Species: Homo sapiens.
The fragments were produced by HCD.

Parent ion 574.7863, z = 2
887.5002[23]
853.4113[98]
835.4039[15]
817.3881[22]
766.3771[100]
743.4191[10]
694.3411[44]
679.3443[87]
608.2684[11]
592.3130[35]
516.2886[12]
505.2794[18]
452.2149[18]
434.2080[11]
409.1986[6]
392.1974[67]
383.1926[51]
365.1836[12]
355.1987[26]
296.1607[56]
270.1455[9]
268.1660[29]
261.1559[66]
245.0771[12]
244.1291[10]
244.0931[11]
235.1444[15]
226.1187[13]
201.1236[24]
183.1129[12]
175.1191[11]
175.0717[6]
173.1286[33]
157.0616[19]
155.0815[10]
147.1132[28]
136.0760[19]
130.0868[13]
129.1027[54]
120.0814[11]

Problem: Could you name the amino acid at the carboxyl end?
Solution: Lysine (K).

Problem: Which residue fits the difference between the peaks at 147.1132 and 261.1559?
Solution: A residue mass of 114.0429, that of asparagine (N), matches the observed gap of 114.0427.

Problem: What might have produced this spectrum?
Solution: (pyro)-QALSSSSIMNK
Probability correct: 99%

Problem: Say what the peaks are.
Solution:
y1-H2O	129.1027
y1-NH3	130.0868
y1	147.1132
a2	155.0815
internal-SS-H2O	157.0616
internal-LS-CO	173.1286
internal-SS	175.0717
internal-LS-H2O	183.1129
internal-LS	201.1236
y2-NH3	244.1291
y2	261.1559
a3	268.1660
b3	296.1607
a4	355.1987
b4-H2O	365.1836
b4	383.1926
y3	392.1974
b5-H2O	452.2149
y4	505.2794
y5	592.3130
y6	679.3443
y7	766.3771
y8-H2O	835.4039
y8	853.4113

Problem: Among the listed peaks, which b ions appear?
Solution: b3 and b4.

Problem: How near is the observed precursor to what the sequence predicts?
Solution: The theoretical value, m/z 574.7844, yields a relative error of +3.2 ppm.

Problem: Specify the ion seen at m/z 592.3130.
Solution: The ion y5 accounts for m/z 592.3130: the last 5 residues (SIMNK), charge 1+.

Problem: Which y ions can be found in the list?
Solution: y1, y2, y3, y4, y5, y6, y7 and y8.